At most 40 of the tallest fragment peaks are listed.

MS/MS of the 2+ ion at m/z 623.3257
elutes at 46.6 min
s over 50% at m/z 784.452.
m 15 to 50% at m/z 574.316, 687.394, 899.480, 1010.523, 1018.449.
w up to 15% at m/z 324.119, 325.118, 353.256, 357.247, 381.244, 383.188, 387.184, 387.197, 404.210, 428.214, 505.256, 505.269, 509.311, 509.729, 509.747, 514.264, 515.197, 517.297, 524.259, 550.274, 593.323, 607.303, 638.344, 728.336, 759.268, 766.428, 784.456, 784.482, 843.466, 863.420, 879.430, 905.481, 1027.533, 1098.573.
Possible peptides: {"FAQDPLGLQEK": 0.99}
Theoretical neutral mass: 1244.6401 Da; Precursor mass error: -2.6 ppm; Intensity explained: 43%; Bonds covered: 8 of 10; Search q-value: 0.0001; Order not fixed by the main ion series: Q9-K11
Peak assignments: 404.210: y(3) | 517.297: y(4) | 574.316: y(5) | 687.394: y(6) | 784.456: y(7) | 899.480: y(8) | 1027.533: y(9) | 514.264: y(9)^2+ | 1098.573: y(10) | 387.184: y(3)-NH3 | 766.428: y(7)-H2O | 1010.523: y(9)-NH3 | 505.269: y(9)-H2O^2+ | 383.188: internal-DPLG | 428.214: internal-GLQE | 638.344: internal-PLGLQE

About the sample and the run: The study characterises the proteome of rainbow trout coelomic fluid and looks for proteins that explain why salmonid eggs stay viable after ovulation. Coelomic fluid from three salmonid species was compared with ovarian fluid from non-salmonid fishes. Rainbow trout coelomic fluid was also fractionated by gel filtration and anion exchange, and the fractions that preserved egg viability were analysed. The peptides come from proteins digested with trypsin. Data were collected on timsTOF Pro.